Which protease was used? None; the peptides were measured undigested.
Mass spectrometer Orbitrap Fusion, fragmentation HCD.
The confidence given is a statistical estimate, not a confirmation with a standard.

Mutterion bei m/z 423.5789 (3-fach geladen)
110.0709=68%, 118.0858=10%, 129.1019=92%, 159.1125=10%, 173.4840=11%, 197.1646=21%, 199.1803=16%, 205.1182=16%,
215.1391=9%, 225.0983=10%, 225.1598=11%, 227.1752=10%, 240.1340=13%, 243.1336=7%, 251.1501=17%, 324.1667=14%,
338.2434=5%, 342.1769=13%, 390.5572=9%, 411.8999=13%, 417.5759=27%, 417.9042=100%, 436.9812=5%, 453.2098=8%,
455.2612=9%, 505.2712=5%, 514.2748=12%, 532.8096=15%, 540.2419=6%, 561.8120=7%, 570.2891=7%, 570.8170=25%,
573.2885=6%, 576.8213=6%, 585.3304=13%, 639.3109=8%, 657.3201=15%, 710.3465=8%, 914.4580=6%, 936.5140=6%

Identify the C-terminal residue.
V (valine).

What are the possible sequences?
* KLLEKSDLHSV (0.99)

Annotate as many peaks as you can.
prec-NH3+++ = 417.9042 | immonium H = 110.0709 | prec-H2O+++ = 417.5759 | y10++ = 570.8170 | internal LH = 251.1501 | internal LL-CO = 199.1803 | y2 = 205.1182 | b9++ = 532.8096 | y6 = 657.3201 | y3-H2O = 324.1667 | y3 = 342.1769 | y9++ = 514.2748 | b2-NH3 = 225.1598 | y1 = 118.0858 | internal HS = 225.0983 | internal LL = 227.1752 | y4 = 455.2612 | internal LE-CO = 215.1391 | internal SDLH = 453.2098 | y6-H2O = 639.3109 | internal LE = 243.1336 | y5 = 570.2891 | y10-H2O++ = 561.8120 | y8 = 914.4580 | b3-NH3 = 338.2434 | y9-H2O++ = 505.2712